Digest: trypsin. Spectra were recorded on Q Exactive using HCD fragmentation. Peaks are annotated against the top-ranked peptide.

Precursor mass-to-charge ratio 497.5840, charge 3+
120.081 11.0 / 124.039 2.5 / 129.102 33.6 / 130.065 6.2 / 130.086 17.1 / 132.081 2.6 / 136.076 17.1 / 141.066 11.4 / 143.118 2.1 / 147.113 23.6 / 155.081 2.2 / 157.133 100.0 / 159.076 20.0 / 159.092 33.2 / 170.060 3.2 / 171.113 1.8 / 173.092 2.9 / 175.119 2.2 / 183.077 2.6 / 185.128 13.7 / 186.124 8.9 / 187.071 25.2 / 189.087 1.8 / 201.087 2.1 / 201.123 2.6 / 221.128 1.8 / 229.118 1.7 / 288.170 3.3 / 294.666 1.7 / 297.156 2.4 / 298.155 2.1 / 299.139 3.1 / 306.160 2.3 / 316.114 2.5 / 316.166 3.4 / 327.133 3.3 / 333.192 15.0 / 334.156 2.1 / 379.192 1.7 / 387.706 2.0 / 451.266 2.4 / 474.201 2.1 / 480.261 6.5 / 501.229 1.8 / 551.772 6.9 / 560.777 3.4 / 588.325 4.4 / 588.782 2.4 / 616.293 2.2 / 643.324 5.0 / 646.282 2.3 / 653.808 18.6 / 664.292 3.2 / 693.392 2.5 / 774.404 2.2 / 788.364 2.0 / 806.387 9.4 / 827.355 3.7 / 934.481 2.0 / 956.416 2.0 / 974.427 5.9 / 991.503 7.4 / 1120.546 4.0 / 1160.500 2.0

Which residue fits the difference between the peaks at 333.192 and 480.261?
Delta = 147.069; match: phenylalanine (F) (residue mass 147.068).

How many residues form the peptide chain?
Number of residues: 12.

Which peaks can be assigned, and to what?
147.11 [y1]; 333.19 [y2]; 480.26 [y3]; 643.32 [y4]; 806.39 [y5]; 934.48 [y6]; 991.50 [y7]; 1120.55 [y8]; 560.78 [y8 2+]; 653.81 [y10 2+]; 185.13 [b2]; 129.10 [y1-H2O]; 130.09 [y1-NH3]; 316.17 [y2-NH3]; 551.77 [y8-H2O 2+]; 616.29 [y9-H2O 2+]; 157.13 [a2]; 143.12 [int. IG-CO]; 159.08 [int. GE-CO]; 171.11 [int. IG]; 186.12 [int. GK]; 187.07 [int. GE]; 299.14 [int. YY-CO]; 306.16 [int. FW-CO]; 316.11 [int. GEE]; 327.13 [int. YY]; 334.16 [int. FW]; 474.20 [int. YYF]; 120.08 [immonium F]; 136.08 [immonium Y]; 159.09 [immonium W]

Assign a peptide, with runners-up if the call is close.
AIGEEGKYYFWK
How sure: confident
Competing matches: none

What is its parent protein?
Enolase (eno, L7VLP4, Thermoclostridium stercorarium), residues 256 to 267.

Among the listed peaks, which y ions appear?
y1, y2, y3, y4, y5, y6, y7, y8 and y10.